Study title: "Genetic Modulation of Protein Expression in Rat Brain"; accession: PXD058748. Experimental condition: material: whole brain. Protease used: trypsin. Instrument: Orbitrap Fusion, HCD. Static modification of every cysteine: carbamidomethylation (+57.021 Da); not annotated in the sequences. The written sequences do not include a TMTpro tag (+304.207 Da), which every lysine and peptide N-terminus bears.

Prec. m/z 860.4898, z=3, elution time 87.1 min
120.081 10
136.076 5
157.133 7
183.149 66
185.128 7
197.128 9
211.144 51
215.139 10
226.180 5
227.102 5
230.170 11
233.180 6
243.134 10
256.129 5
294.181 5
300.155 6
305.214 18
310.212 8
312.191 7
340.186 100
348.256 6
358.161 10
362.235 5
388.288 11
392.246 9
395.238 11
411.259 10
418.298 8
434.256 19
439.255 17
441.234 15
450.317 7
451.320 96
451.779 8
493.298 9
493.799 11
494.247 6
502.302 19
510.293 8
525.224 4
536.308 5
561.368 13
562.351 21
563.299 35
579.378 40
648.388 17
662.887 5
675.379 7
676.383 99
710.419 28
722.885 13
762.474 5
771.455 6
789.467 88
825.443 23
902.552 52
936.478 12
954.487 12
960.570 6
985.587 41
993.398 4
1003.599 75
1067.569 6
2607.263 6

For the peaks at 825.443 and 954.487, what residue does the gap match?
The two peaks differ by 129.044; this matches glutamate (E), residue mass 129.043.

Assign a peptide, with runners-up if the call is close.
EEIILTPIEVAIEDMQK
P(correct): 0.99

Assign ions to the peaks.
y1 at 451.320; y2 at 579.378; y3 at 710.419; y4 at 825.443; y5 at 954.487; y6 at 1067.569; b1 at 434.256; b2 at 563.299; b3 at 676.383; b4 at 789.467; b5 at 902.552; b6 at 1003.599; y2-H2O at 561.368; y2-NH3 at 562.351; y5-H2O at 936.478; b4-H2O at 771.455; b6-H2O at 985.587; a3 at 648.388; internal AI-CO at 157.133; internal PI-CO at 183.149; internal AI at 185.128; internal LT-H2O at 197.128; internal PI at 211.144; internal LT at 215.139; internal EI at 243.134; internal LTP-H2O at 294.181; internal EVA at 300.155; internal LTP at 312.191; internal PIE at 340.186; internal IED at 358.161; internal PIEV at 439.255; internal TPIE at 441.234; internal PIEVA at 510.293; tag ion at 305.214

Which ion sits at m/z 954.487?
m/z 954.487 is identified as y5, representing the last 5 residues (EDMQK), charge 1+.

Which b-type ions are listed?
b1, b2, b3, b4, b5 and b6.